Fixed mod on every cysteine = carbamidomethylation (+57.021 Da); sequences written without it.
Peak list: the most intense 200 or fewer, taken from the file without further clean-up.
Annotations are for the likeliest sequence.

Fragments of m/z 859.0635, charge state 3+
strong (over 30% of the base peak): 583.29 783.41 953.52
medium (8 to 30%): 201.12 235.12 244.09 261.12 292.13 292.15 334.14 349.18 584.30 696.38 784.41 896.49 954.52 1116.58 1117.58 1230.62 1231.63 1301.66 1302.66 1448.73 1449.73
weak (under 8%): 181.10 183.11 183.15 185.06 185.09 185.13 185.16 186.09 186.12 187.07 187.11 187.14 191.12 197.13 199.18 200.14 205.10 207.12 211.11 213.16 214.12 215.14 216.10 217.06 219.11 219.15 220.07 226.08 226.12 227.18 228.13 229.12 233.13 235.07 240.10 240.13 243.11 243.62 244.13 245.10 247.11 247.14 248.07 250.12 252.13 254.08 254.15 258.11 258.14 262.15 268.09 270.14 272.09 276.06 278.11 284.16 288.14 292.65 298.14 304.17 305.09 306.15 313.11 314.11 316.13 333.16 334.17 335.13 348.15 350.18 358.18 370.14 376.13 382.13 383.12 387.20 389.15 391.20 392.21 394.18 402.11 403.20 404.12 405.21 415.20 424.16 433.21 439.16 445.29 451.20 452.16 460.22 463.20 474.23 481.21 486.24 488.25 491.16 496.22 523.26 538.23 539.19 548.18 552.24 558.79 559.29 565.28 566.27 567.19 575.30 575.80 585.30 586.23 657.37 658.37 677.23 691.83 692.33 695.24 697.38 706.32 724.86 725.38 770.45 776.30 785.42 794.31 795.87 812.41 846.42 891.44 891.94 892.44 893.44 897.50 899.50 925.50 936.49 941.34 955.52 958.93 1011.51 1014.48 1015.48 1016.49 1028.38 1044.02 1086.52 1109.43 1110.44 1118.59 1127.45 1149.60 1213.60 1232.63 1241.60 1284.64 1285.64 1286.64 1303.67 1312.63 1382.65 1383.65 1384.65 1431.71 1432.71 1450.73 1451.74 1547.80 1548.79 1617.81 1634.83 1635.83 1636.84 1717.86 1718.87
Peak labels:
583.29: y5
783.41: y7
953.52: y9
584.30: y5 isotope
1448.73: y13
954.52: y9 isotope
784.41: y7 isotope
1449.73: y13 isotope
1301.66: y12
1230.62: y11
244.09: b3
1116.58: y10
696.38: y6
201.12: internal IS
349.18: y3
1231.63: y11 isotope
896.49: y8
1302.66: y12 isotope
292.15: y5 2+
1117.58: y10 isotope
334.14: internal VM[Oxidation]S
235.12: internal PH
292.13: internal SGF
276.06: internal DC
1450.73: y13 2nd isotope
486.24: y4
316.13: internal VM[Oxidation]S-H2O
333.16: internal FAN
955.52: y9 2nd isotope
262.15: y2
235.07: internal M[Oxidation]S
566.27: y5-NH3
248.07: internal CS
1634.83: y15
1635.83: y15 isotope
278.11: internal NY
897.50: y8 isotope
247.11: internal VM[Oxidation]
695.24: b7
219.11: internal FA
183.11: internal IS-H2O
697.38: y6 isotope
404.12: b4
1232.63: y11 2nd isotope
205.10: internal GF
258.14: internal GIS
1303.67: y12 2nd isotope
1431.71: y13-NH3
785.42: y7 2nd isotope
305.09: internal CSG
186.09: internal AN
304.17: internal GFV
794.31: b8
1547.80: y14
250.12: internal NY-CO
677.23: b7-H2O
585.30: y5 2nd isotope
219.15: internal FV-CO
1213.60: y11-NH3
405.21: internal SVFA
451.20: internal GFVM[Oxidation]
243.62: y4 2+
334.17: internal SVF
1127.45: b11
247.14: internal FV
1432.71: y13-NH3 isotope
335.13: internal NYG
391.20: internal SGFV
292.65: y5 2+ isotope
216.10: a3
452.16: internal CSGF
491.16: b5
481.21: internal FVM[Oxidation]S
187.07: internal AD
1118.59: y10 2nd isotope
392.21: y7 2+
191.12: internal FA-CO
240.13: internal GIS-H2O
217.06: internal M[Oxidation]S-H2O
1285.64: y12-NH3 isotope
394.18: internal FVM[Oxidation]
187.11: internal SV
1636.84: y15 2nd isotope
1284.64: y12-NH3
1548.79: y14 isotope
891.94: y16 2+ isotope
565.28: y5-H2O
548.18: b6
776.30: b8-H2O
1451.74: y13 3rd isotope
1109.43: b11-H2O
245.10: b3 isotope
1717.86: y16-CH4SO
936.49: y9-NH3
226.08: b3-H2O
207.12: internal PH-CO
1718.87: y16-CH4SO isotope
244.13: y4 2+ isotope
433.21: internal VM[Oxidation]SV
891.44: y16 2+
1286.64: y12-NH3 2nd isotope
1110.44: b11-H2O isotope
941.34: b9
376.13: a4
892.44: y16 2+ 2nd isotope
1617.81: y15-NH3
558.79: y10 2+
220.07: internal CS-CO
496.22: internal FANY
724.86: y13 2+
350.18: y3 isotope
1028.38: b10
1086.52: y20 2+
Match: GADCSGFVM[Oxidation]SVFANYGISLPHSSR
Confidence in the match: confident, 99%
Alternatives: nothing close
Theoretical neutral mass: 2574.1631 Da; Precursor mass error: +2.1 ppm; Intensity explained: 79%; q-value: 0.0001; Order not shown by the fragments: G1-D3, S23-R24

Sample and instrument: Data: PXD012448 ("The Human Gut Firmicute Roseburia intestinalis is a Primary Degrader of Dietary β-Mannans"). Sample origin: Roseburia intestinalis L1-82. Experimental condition: strain: L1-82; genome: PRJNA30005; medium: YCFA with 0.5% glucose; time: mid-exponential phase. Peptides were produced with trypsin as the protease. Recorded with HCD fragmentation (instrument: Q Exactive).